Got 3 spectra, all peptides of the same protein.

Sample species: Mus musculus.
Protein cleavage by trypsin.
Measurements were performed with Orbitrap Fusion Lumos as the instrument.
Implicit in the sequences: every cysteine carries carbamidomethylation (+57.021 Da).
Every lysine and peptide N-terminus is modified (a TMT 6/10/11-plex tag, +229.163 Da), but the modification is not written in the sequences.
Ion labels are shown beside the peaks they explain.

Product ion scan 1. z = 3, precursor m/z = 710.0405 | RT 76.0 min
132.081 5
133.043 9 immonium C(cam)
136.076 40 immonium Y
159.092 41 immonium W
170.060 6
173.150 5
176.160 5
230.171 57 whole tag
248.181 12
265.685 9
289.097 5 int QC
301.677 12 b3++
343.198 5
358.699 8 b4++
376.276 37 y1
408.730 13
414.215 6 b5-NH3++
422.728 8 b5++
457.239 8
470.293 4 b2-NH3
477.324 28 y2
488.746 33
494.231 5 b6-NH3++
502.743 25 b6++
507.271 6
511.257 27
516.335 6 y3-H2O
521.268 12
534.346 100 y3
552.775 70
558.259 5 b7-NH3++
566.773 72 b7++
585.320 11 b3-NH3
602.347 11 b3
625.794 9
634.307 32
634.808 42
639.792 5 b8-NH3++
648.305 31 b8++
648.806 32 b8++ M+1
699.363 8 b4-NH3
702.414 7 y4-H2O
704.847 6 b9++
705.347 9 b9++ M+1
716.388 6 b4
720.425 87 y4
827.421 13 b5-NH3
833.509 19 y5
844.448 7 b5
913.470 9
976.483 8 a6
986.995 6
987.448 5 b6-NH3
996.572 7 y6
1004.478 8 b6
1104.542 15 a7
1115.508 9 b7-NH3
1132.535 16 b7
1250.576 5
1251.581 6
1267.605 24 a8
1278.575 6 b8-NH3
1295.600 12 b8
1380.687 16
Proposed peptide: TRDNQCQYIWGTK 99%

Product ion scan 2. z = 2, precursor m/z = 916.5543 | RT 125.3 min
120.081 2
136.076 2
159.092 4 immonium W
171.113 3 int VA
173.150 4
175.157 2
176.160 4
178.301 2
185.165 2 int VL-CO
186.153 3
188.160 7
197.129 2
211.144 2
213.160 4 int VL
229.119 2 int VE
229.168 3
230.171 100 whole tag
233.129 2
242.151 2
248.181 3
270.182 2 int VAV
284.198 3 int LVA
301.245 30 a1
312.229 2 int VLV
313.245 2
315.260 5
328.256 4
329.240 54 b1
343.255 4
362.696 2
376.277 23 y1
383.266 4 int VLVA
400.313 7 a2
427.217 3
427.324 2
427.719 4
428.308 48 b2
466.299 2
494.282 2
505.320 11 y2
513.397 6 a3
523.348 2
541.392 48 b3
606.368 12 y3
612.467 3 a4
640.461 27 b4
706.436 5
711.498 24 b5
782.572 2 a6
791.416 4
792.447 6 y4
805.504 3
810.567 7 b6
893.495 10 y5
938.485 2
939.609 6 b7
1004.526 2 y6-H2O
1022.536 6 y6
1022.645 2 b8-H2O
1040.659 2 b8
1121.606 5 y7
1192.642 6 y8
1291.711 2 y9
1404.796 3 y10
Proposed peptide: VVLVAVETWTEK 99%

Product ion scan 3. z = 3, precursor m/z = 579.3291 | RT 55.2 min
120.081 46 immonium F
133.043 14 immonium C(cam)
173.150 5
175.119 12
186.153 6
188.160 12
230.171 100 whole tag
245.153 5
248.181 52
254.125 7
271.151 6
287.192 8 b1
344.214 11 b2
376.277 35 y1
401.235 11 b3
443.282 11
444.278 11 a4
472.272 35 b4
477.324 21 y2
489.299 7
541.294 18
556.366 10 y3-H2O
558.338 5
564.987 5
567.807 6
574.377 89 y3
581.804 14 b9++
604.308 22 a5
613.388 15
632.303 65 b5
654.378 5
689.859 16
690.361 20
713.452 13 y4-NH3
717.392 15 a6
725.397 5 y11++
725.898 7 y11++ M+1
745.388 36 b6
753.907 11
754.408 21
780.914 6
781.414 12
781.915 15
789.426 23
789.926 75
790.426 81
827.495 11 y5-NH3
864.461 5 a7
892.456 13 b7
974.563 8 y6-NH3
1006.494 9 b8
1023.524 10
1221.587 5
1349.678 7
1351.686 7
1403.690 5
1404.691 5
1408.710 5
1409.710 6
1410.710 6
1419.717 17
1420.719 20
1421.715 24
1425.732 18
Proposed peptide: GGGACLFNRPTK 99%

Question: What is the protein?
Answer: Disintegrin and metalloproteinase domain-containing protein 23 (Adam23, Q9R1V7).

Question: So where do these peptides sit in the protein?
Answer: VVLVAVETWTEK (342-353), GGGACLFNRPTK (484-495), TRDNQCQYIWGTK (603-615).

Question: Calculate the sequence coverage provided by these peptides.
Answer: Coverage 4% (37/829 residues).